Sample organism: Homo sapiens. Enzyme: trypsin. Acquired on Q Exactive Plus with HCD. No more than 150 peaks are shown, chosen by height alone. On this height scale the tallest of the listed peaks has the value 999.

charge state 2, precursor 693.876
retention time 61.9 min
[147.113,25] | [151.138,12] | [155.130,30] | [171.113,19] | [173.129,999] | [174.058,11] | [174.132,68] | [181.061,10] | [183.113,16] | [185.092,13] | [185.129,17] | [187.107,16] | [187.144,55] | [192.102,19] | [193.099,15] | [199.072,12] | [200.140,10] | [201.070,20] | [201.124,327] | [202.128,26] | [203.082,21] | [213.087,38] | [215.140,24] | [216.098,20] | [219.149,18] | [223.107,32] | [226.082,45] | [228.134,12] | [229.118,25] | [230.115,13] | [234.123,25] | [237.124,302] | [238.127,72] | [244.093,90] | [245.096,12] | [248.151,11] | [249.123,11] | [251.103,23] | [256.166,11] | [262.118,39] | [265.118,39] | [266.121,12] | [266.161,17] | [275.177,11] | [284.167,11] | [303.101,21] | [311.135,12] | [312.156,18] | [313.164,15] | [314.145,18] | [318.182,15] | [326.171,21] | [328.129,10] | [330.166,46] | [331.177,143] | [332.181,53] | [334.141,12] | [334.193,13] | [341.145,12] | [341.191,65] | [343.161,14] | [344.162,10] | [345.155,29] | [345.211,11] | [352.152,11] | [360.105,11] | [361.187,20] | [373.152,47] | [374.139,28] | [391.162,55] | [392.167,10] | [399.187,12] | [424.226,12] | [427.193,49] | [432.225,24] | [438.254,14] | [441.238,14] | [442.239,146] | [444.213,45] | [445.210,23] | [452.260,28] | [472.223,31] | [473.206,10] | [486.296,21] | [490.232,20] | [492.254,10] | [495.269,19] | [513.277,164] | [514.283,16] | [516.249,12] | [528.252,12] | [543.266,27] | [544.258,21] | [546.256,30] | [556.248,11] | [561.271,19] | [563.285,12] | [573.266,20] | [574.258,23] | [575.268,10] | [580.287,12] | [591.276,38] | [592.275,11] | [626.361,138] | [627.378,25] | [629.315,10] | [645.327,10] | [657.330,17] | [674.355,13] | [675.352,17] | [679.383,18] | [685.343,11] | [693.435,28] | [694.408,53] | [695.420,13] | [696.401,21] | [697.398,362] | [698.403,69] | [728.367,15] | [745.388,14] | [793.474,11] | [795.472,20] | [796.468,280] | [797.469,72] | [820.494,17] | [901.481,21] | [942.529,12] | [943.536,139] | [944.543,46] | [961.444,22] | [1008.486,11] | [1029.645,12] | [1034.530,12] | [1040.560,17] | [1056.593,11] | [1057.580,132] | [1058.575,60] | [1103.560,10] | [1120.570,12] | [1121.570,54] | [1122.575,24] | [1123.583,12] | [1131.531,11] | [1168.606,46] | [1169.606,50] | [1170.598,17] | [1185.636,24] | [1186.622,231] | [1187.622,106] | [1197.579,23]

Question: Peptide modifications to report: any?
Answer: Yes. Reportable: a heavy SILAC label on K13.

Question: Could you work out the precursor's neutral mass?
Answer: Evaluating 2 × (m/z − 1.00728) gives 1385.737 Da.

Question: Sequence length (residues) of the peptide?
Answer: Residues: 13.

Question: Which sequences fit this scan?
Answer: TVENFVALATGEK(+8.01) - near certain, 99%

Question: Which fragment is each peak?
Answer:
- 155.130: y1
- 284.167: y2
- 341.191: y3
- 442.239: y4
- 513.277: y5
- 626.361: y6
- 697.398: y7
- 796.468: y8
- 943.536: y9
- 1057.580: y10
- 1186.622: y11
- 201.124: b2
- 330.166: b3
- 444.213: b4
- 591.276: b5
- 266.161: y2-H2O
- 424.226: y4-H2O
- 495.269: y5-H2O
- 679.383: y7-H2O
- 1040.560: y10-NH3
- 1168.606: y11-H2O
- 1169.606: y11-NH3
- 183.113: b2-H2O
- 312.156: b3-H2O
- 573.266: b5-H2O
- 173.129: a2
- 563.285: a5
- 171.113: internal VA
- 185.129: internal AL
- 216.098: internal EN-CO
- 226.082: internal EN-H2O
- 229.118: internal VE
- 230.115: internal ATG
- 234.123: internal NF-CO
- 244.093: internal EN
- 256.166: internal ALA
- 262.118: internal NF
- 318.182: internal FVA
- 343.161: internal VEN
- 361.187: internal NFV
- 373.152: internal ENF-H2O
- 391.162: internal ENF
- 432.225: internal NFVA
- 490.232: internal VENF
- 174.132: a2 13C
- 202.128: b2 13C
- 245.096: internal EN 13C
- 392.167: internal ENF 13C
- 514.283: y5 13C
- 592.275: b5 13C
- 698.403: y7 13C
- 797.469: y8 13C
- 944.543: y9 13C
- 1058.575: y10 13C
- 1187.622: y11 13C

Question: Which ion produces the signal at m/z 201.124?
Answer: Peak at m/z 201.124, assigned b2: the first 2 residues (TV), charge 1+.

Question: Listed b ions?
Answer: b2, b3, b4 and b5.